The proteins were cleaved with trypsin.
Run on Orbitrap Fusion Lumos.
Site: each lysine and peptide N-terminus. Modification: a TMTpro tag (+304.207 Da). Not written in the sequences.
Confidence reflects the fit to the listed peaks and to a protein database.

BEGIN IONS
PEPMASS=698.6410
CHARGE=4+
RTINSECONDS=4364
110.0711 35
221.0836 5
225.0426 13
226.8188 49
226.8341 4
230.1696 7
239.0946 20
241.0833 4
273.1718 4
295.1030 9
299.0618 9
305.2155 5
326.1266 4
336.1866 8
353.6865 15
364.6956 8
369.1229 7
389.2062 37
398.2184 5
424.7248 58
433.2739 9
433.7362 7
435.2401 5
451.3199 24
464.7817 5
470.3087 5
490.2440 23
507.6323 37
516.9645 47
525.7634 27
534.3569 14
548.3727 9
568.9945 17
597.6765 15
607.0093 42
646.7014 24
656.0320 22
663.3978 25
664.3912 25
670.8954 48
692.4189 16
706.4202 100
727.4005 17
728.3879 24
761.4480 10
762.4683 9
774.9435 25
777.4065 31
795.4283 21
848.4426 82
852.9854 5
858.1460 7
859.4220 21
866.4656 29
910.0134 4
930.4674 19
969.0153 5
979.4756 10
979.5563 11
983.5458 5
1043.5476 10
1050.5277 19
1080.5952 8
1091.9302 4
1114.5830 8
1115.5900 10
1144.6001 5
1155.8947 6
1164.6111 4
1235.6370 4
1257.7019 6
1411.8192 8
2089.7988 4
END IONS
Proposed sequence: LRPGAELLEGAHVGNFVEM(+15.99)K [secure, 99%]
Calculated monoisotopic mass: 2790.5348 Da | Neutral mass: 2790.535 Da | Order not fixed by the main ion series: L1-E6, L7-G10, E18-M19
Annotation: 706.4202 b11++, 670.8954 b10++, 516.9645 b12+++, 607.0093 b15+++, 110.0711 imm. H, 774.9435 b12++, 663.3978 y3-CH4SO, 451.3199 y1, 656.0320 b16+++, 727.4005 y3, 568.9945 b14+++, 534.3569 y2-CH4SO, 762.4683 y4-CH4SO, 1080.5952 y7-CH4SO, 1411.8192 b11, 1144.6001 y7, 305.2155 cleaved tag, 852.9854 b14++, 983.5458 b16++, 464.7817 b6++, 910.0134 b15++
Probable second peptide in the scan: QGTDAAMALAMGHVM(+15.99)LR [z=3] - 435.2401 y3, 728.3879 y6, 777.4065 b5, 848.4426 b6, 859.4220 y7, 930.4674 y8, 1043.5476 y9, 1114.5830 y10